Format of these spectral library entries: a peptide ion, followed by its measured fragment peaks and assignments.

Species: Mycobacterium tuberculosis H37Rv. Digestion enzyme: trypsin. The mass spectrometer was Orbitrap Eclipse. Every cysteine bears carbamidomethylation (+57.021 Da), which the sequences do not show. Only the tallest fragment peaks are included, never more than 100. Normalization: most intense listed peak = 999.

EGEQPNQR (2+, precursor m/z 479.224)
115.71 (17);
123.08 (24);
129.06 (18);
130.05 (35);
141.07 (30);
163.83 (26);
169.06 (52) = b2-H2O;
175.12 (57) = y1;
181.67 (104);
187.07 (50) = b2;
217.12 (29);
231.91 (24);
240.10 (34);
257.64 (35) = y4^2;
270.11 (50);
292.18 (56);
297.12 (40) = GEQ-H2O internal;
298.10 (59) = b3-H2O;
303.18 (26) = y2;
313.16 (26);
315.13 (37) = GEQ internal;
330.15 (41);
330.19 (999);
332.20 (37);
344.17 (111);
364.25 (37);
372.21 (28);
377.21 (26);
417.22 (31) = y3;
434.25 (83);
461.25 (152);
462.23 (145);
496.84 (34);
497.25 (29) = y4-NH3;
497.83 (34);
514.27 (552) = y4;
625.31 (60) = y5-NH3;
642.34 (47) = y5;
771.37 (32) = y6;
891.97 (27)
Posterior probability: 99%

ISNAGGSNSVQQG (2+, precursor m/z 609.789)
116.44 (54);
120.08 (59);
122.30 (54);
127.43 (54);
127.47 (55);
128.07 (73);
128.08 (57);
140.60 (59);
151.74 (57);
173.13 (102) = a2;
181.67 (106);
186.09 (747) = y2-H2O;
187.07 (815) = y2-NH3;
201.12 (106) = b2;
204.10 (429) = y2;
207.11 (116);
221.09 (210);
235.11 (111);
239.12 (115);
240.10 (467);
257.12 (196);
257.16 (81);
258.15 (76);
259.15 (80);
275.17 (85);
281.05 (111);
285.01 (75);
297.12 (119);
298.10 (393);
314.15 (505) = y3-H2O;
315.13 (423) = y3-NH3;
315.17 (155) = b3;
332.16 (202) = y3;
335.18 (86);
355.07 (999);
375.25 (136);
571.21 (130);
591.27 (149);
701.33 (134) = b8;
739.30 (98);
741.32 (97);
753.32 (93);
754.31 (143);
757.31 (89);
770.34 (299) = b9-H2O;
771.34 (245) = b9-NH3;
788.36 (219) = b9;
836.02 (83);
852.39 (120);
869.41 (124) = b10-H2O;
870.40 (137) = b10-NH3;
981.43 (90);
1015.47 (119) = b11
Posterior probability: 99%

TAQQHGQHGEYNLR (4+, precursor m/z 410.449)
110.07 (509) = imm H;
112.09 (103) = imm R-NH3;
113.07 (82);
116.07 (71);
120.08 (129);
129.10 (274);
130.09 (95);
136.08 (229) = imm Y;
141.07 (250);
145.10 (336) = a2;
147.11 (168);
155.08 (95) = b2-H2O;
158.09 (189) = y1-NH3;
159.08 (103);
173.09 (170) = b2;
175.12 (999) = y1;
181.66 (259);
185.09 (225);
192.98 (114);
229.00 (532);
231.06 (142);
246.16 (234);
249.10 (126);
267.06 (106);
271.03 (434);
272.03 (753);
272.12 (104);
273.03 (145);
288.20 (154) = y2;
290.15 (229);
304.02 (128);
304.14 (109);
306.79 (98);
307.14 (103);
336.16 (173);
347.20 (236);
361.18 (459);
392.17 (111);
402.25 (116) = y3;
444.72 (236) = y7^2;
474.26 (181);
476.25 (396);
478.23 (141);
483.91 (148);
565.32 (241) = y4;
589.33 (257);
608.35 (566);
613.27 (139);
624.17 (118);
636.31 (135);
661.31 (128) = y11-NH3^2;
690.35 (199);
694.34 (136) = y5;
751.37 (726) = y6;
799.38 (183);
888.44 (185) = y7;
1073.52 (132) = y9
Posterior probability: 99%

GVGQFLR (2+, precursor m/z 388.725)
110.07 (55);
112.09 (58) = imm R-NH3;
114.07 (45);
115.09 (97);
116.07 (70);
120.08 (401) = imm F;
129.07 (98);
129.10 (970) = a2;
130.06 (28);
130.09 (68);
135.08 (31);
136.08 (157);
137.08 (35);
141.10 (41);
143.08 (53);
143.12 (45);
146.06 (50);
147.11 (91);
157.10 (104) = b2;
158.09 (240) = y1-NH3;
163.09 (34);
165.09 (57);
169.06 (74);
169.10 (37);
173.13 (30);
174.06 (113);
175.12 (957) = y1;
175.14 (39);
177.10 (73);
181.65 (46);
181.67 (41);
183.15 (48);
186.09 (142) = GQ internal;
186.12 (69) = a3;
187.14 (33);
191.08 (62);
191.11 (177);
196.14 (214);
201.12 (36);
209.12 (31);
211.10 (32);
214.12 (49) = b3;
215.14 (42);
224.14 (75);
229.13 (173);
229.16 (151);
233.16 (58) = FL-CO internal;
235.10 (45);
246.16 (92);
247.11 (48);
253.11 (56);
254.97 (99);
255.15 (47);
261.16 (42) = FL internal;
271.18 (112) = y2-NH3;
272.18 (34);
274.19 (66);
283.14 (31);
288.20 (155) = y2;
292.18 (72);
300.17 (43);
304.63 (50);
307.07 (41);
310.19 (32);
316.13 (31);
323.15 (53);
330.19 (60);
333.16 (123) = GQF internal;
334.16 (33);
337.13 (29);
345.23 (111);
353.20 (45);
359.24 (123);
371.17 (316);
371.21 (53);
392.19 (33);
401.92 (29);
409.22 (43);
409.70 (93);
411.70 (37);
416.26 (87);
418.24 (86) = y3-NH3;
430.71 (29);
431.21 (28);
435.27 (239) = y3;
438.72 (35);
457.73 (28);
458.31 (209);
482.31 (93);
494.75 (151);
546.30 (46) = y4-NH3;
553.35 (126);
563.33 (86) = y4;
572.28 (87);
585.32 (30);
603.33 (71) = y5-NH3;
620.35 (999) = y5;
635.17 (31);
648.39 (34);
678.37 (76)
Posterior probability: 98%

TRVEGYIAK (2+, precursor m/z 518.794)
112.09 (22) = imm R-NH3;
127.09 (40);
129.09 (21);
129.10 (343) = y1-H2O;
130.06 (36);
130.08 (17);
130.09 (208) = y1-NH3;
136.08 (81) = imm Y;
147.11 (227) = y1;
149.03 (19);
149.04 (411);
158.09 (26);
159.09 (33);
167.06 (55);
175.12 (70);
181.65 (26);
181.67 (26);
200.14 (53) = y2-H2O;
201.12 (30) = y2-NH3;
218.15 (236) = y2;
221.08 (159);
223.06 (64);
225.04 (38);
226.12 (22);
239.10 (35);
241.13 (48) = b2-NH3;
244.13 (23);
248.16 (28);
258.16 (25) = b2;
281.05 (999);
283.03 (21);
283.14 (54);
292.17 (24);
299.06 (800);
326.97 (74);
330.19 (105);
331.24 (37) = y3;
339.68 (74);
341.02 (118);
344.98 (314);
353.68 (30) = b6^2;
359.03 (107);
403.23 (30);
415.04 (399);
420.22 (22);
421.22 (31);
434.24 (18);
457.26 (21);
459.23 (29);
460.21 (17);
461.24 (24);
483.23 (17);
485.58 (17);
486.27 (59) = b4;
488.22 (19);
491.27 (31);
496.78 (29);
501.25 (50);
506.27 (20);
512.93 (45);
513.26 (29);
521.27 (47);
522.27 (72);
524.27 (17);
534.27 (61);
543.29 (90) = b5;
544.31 (17);
551.32 (23) = y5;
560.32 (37);
561.29 (28);
562.34 (26);
631.32 (27);
634.35 (52);
635.35 (68);
636.36 (77);
645.32 (22);
654.32 (25);
677.37 (46);
678.36 (121) = a6;
679.35 (28);
689.35 (36);
695.85 (22);
704.85 (28);
705.35 (38);
706.35 (589) = b6;
733.42 (23);
734.43 (38);
735.43 (83);
747.41 (17);
750.34 (130);
779.44 (36) = y7;
791.44 (320) = a7;
818.45 (26);
819.44 (381) = b7;
852.43 (37);
862.48 (167) = a8;
890.48 (271) = b8;
907.52 (26);
908.49 (60);
908.70 (18)
Posterior probability: 99%

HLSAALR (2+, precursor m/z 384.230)
110.07 (999) = imm H;
112.09 (35) = imm R-NH3;
113.07 (19);
115.09 (52);
116.07 (59);
120.08 (48);
129.10 (69);
130.09 (42);
130.10 (22);
131.08 (80) = SA-CO internal;
136.06 (19);
136.08 (225);
147.04 (23);
147.11 (57);
147.66 (98);
147.67 (19);
155.08 (39);
156.11 (33);
157.11 (19) = y1-H2O;
157.13 (50) = AL-CO internal;
158.06 (22);
158.09 (163) = y1-NH3;
158.11 (21);
159.08 (59) = SA internal;
159.09 (24);
166.05 (94);
166.06 (24);
167.09 (20);
175.12 (760) = y1;
178.13 (187);
181.66 (31);
183.08 (98);
185.09 (19);
185.13 (26) = AL internal;
189.09 (19);
200.10 (88);
206.13 (37);
223.16 (573) = a2;
230.11 (115) = SAA internal;
234.12 (48);
237.13 (61);
246.06 (25);
247.11 (24);
249.13 (40);
249.16 (48);
251.15 (300) = b2;
254.15 (60);
255.11 (57);
260.20 (20);
265.13 (20);
267.14 (62);
271.18 (154) = y2-NH3;
273.12 (67);
288.20 (29) = y2;
290.15 (74);
291.59 (71);
292.14 (30);
298.11 (27);
304.16 (18);
315.20 (20);
322.19 (19);
327.13 (25);
327.69 (31);
330.11 (19);
339.10 (21);
339.18 (60);
340.11 (37);
342.21 (70) = y3-NH3;
343.20 (59) = LSAA internal;
345.61 (19);
359.24 (39) = y3;
366.18 (34);
366.67 (19);
375.18 (27);
375.23 (20) = precursor-H2O^2;
375.63 (62);
386.20 (19);
391.19 (25);
394.14 (23);
403.23 (88);
405.22 (21);
413.25 (22) = y4-NH3;
430.28 (88) = y4;
480.26 (30) = b5;
487.30 (21);
496.16 (25);
499.29 (41) = y5-H2O;
500.29 (44) = y5-NH3;
504.28 (61);
517.31 (848) = y5;
550.27 (27);
552.29 (22);
566.29 (136);
567.30 (370);
604.33 (34);
609.30 (60);
612.38 (44) = y6-H2O;
630.39 (509) = y6;
635.32 (25);
678.33 (137)
Posterior probability: 98%